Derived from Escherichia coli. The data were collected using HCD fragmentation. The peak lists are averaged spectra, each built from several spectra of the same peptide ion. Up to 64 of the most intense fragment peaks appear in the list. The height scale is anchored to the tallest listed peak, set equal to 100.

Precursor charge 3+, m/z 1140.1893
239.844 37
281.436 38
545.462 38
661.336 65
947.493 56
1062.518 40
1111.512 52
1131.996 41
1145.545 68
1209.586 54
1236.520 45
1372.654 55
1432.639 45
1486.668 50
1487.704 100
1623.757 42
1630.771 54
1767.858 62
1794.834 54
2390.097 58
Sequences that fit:
  RYPEVN(+0.98)ASIDGDDVVYHN(+0.98)YFDVSMAVSTPR (toss-up)
Identified fragments: 947.493 y9; 1062.518 y10; 1209.586 y11; 1236.520 b21^2+; 1372.654 y12; 1487.704 y13; 1794.834 b16